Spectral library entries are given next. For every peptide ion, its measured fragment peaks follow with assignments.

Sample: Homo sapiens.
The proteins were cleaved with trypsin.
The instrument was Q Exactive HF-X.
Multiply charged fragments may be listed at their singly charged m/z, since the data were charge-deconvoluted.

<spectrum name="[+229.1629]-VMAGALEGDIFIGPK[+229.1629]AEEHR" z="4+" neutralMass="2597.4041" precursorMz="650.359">
<mass_to_charge>102.055 110.072 120.081 136.076 175.119 230.171 233.166 243.135 248.182 272.173 284.089 286.141 301.245 302.099 312.179 329.240 376.277 460.280 463.309 531.318 588.339 631.382 659.376 772.461 841.464 1073.552 1095.613 1110.602 1152.636 1265.718 1300.692 1300.762 1300.863 1314.808 1371.840 1413.791 1526.877 1698.927 1827.968 1877.098</mass_to_charge>
<y>0.20 0.29 0.38 0.17 0.38 0.65 0.09 0.07 0.08 0.11 0.09 0.09 0.09 0.08 0.29 0.17 0.15 0.14 0.07 0.15 0.54 0.19 1.00 0.28 0.07 0.24 0.23 0.06 0.73 0.39 0.11 0.21 0.23 0.08 0.10 0.35 0.20 0.17 0.08 0.08</y>
<annotation>"imm(E)" "imm(H)" "imm(F)" "" "y1" "intact tag" "" "internal-LE" "" "" "internal-EGD-H2O" "internal-GDI" "a1" "internal-EGD" "y2" "b1" "" "b2" "" "b3" "b4" "a5" "b5" "b6" "" "b9" "y7" "" "y8" "y9" "" "" "" "" "" "" "" "" "" ""</annotation>
</spectrum>
Certainty: probable
Runners-up: [+229.1629]-VMAGALEGDLFIGPK[+229.1629]AEEHR - unlikely

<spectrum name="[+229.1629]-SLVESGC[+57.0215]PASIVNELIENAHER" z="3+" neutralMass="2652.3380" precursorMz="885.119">
<mass_to_charge>110.072 120.081 133.043 136.076 141.103 169.098 175.119 230.171 238.119 244.094 256.130 329.240 376.277 430.288 458.283 529.356 626.302 658.399 745.432 755.345 784.442 802.453 819.480 868.430 871.475 934.489 962.484 981.514 1185.765 1199.596 1224.599 1323.668 1339.839 1442.885 1470.880 1541.954 1569.951 1641.025 1669.018 1726.065</mass_to_charge>
<y>0.42 0.15 0.26 0.11 0.16 0.22 0.23 1.00 0.57 0.12 0.26 0.15 0.15 0.22 0.11 0.30 0.19 0.41 0.20 0.19 0.19 0.33 0.12 0.22 0.20 0.31 0.83 0.20 0.46 0.18 0.32 0.24 0.18 0.31 0.61 0.25 0.60 0.12 0.33 0.11</y>
<annotation>"imm(H)" "" "imm(C(cam))" "" "internal-PA-CO" "internal-PA" "y1" "intact tag" "internal-PAS-H2O" "internal-NE" "internal-PAS" "" "" "b2" "" "b3" "y5" "b4" "b5" "y6" "b6-H2O" "b6" "" "y7" "" "a7" "b7" "y8" "" "b10-H2O" "y10" "y11" "" "" "" "" "" "" "" ""</annotation>
</spectrum>
Certainty: confident

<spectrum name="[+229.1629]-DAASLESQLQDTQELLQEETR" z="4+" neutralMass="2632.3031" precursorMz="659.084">
<mass_to_charge>101.071 102.055 110.072 120.081 136.076 175.120 199.072 216.099 230.171 241.083 242.151 258.110 276.168 327.132 345.141 376.277 405.211 416.236 487.273 489.269 534.254 546.312 556.295 574.305 603.356 644.302 645.284 662.313 669.379 687.390 775.398 816.433 885.455 888.482 903.465 1013.513 1017.525 1031.525 1144.603 1284.790</mass_to_charge>
<y>0.30 0.46 0.26 0.26 0.13 0.39 0.15 0.29 0.48 0.14 0.20 0.17 0.48 0.25 0.11 0.21 0.18 0.17 0.37 0.23 0.30 0.11 0.52 1.00 0.20 0.16 0.15 0.61 0.25 0.66 0.58 0.59 0.14 0.26 0.19 0.16 0.18 0.17 0.19 0.20</y>
<annotation>"imm(Q)" "imm(E)" "" "" "" "y1" "" "internal-SQ" "intact tag" "" "internal-QL" "internal-QE" "y2" "internal-ESQ-H2O" "internal-ESQ" "" "y3" "b2" "b3" "" "y4" "a4" "b4-H2O" "b4" "" "y5-H2O" "y5-NH3" "y5" "b5-H2O" "b5" "y6" "b6" "b7-H2O" "y7" "b7" "b8-H2O" "y8" "b8" "b9" ""</annotation>
</spectrum>
Certainty: confident

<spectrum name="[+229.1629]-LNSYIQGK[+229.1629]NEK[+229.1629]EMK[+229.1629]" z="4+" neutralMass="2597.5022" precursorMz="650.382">
<mass_to_charge>136.076 173.150 214.321 230.171 315.260 343.255 376.277 433.298 457.298 507.317 544.331 636.361 679.400 707.394 820.480 993.620 1145.148 1236.705 1494.859 1604.900 1650.987 1728.039 1779.046 1885.160 1892.130 2092.207 2102.156 2142.223 2214.239 2256.268 2267.245 2272.255 2284.264 2290.283 2369.355 2410.359 2425.372 2442.394 2581.491 2598.518</mass_to_charge>
<y>0.05 0.03 0.03 0.35 0.04 0.06 0.05 0.02 0.04 0.04 0.05 0.03 0.03 0.06 0.04 0.03 0.05 0.03 0.04 0.03 0.06 0.06 0.05 0.17 0.03 0.03 0.03 0.03 0.04 0.06 0.06 0.04 0.20 0.12 0.08 0.03 0.16 1.00 0.07 0.90</y>
<annotation>"imm(Y)" "" "" "intact tag" "a1" "b1" "y1" "" "b2" "y2" "b3" "y3" "a4" "b4" "b5" "y4" "" "y6" "" "" "y8" "" "y9" "" "y10" "b12" "" "y12" "" "y13" "" "" "" "" "" "" "" "" "" "parent"</annotation>
</spectrum>
Certainty: confident

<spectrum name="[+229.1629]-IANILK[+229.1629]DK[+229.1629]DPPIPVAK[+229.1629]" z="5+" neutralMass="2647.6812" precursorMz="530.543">
<mass_to_charge>169.134 183.150 197.129 230.171 248.182 280.203 343.255 376.277 414.292 447.314 528.335 546.383 588.320 596.398 641.420 643.436 945.579 1042.632 1058.663 1226.790 1356.828 1433.781 1526.942 1541.952 1556.054 1584.051 1589.907 1601.074 1627.092 1681.066 1699.077 1708.150 1736.059 1752.140 1796.130 1865.188 1893.184 1978.272 2006.266 2121.328</mass_to_charge>
<y>0.11 0.01 0.04 0.14 0.02 0.01 0.03 0.09 0.02 0.32 0.08 0.11 0.01 0.02 0.06 0.24 0.17 0.01 0.09 0.05 0.02 0.03 0.02 0.14 0.01 0.05 0.06 0.02 0.03 0.07 1.00 0.11 0.01 0.07 0.15 0.03 0.06 0.06 0.05 0.01</y>
<annotation>"internal-PV-CO" "" "internal-PV" "intact tag" "" "" "b1" "y1" "b2" "y2" "b3" "y3" "internal-DK[+229.1629]D" "" "b4" "y4" "internal-K[+229.1629]DK[+229.1629]D" "" "" "b7" "" "" "" "" "a8" "b8" "" "" "" "b9-H2O" "b9" "" "" "" "b10" "a11" "b11" "a12" "b12" ""</annotation>
</spectrum>
Certainty: confident